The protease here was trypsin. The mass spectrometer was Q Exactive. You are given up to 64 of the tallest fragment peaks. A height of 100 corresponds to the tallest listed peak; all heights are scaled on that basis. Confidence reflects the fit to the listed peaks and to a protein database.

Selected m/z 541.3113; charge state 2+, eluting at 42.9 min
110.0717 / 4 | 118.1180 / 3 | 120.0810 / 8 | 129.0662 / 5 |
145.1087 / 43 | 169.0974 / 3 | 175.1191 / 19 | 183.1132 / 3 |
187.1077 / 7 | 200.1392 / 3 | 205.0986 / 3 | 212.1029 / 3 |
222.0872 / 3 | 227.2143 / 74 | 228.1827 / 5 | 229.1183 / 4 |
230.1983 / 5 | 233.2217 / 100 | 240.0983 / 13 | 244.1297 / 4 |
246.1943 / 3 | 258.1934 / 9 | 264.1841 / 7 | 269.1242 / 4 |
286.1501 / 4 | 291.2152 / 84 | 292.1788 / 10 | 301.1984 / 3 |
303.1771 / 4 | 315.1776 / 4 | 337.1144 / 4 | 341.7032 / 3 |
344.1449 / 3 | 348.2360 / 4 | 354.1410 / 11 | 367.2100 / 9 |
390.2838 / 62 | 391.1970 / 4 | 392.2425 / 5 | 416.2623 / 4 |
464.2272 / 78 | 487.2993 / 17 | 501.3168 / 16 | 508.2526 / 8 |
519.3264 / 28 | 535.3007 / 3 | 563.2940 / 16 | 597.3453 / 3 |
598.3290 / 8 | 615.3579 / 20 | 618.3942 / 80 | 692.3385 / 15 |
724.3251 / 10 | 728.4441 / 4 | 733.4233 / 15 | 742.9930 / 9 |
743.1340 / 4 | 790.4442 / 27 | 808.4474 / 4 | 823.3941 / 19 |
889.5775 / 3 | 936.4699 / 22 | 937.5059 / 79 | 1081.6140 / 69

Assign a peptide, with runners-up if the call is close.
- [iTRAQ4plex]-FGN[Deamidated]VEVK[iTRAQ4plex]: 0.99

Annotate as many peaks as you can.
120.0810 → F immonium
145.1087 → tag ion
229.1183 → int VE
264.1841 → a_1+
291.2152 → y_1+
292.1788 → b_1+
344.1449 → int N[Deamidated]VE
390.2838 → y_2+
464.2272 → b_3+
501.3168 → y_3-H2O+
519.3264 → y_3+
535.3007 → a_4+
563.2940 → b_4+
618.3942 → y_4+
692.3385 → b_5+
733.4233 → y_5+
790.4442 → y_6+
1081.6140 → p+

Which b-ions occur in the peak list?
b1, b3, b4 and b5.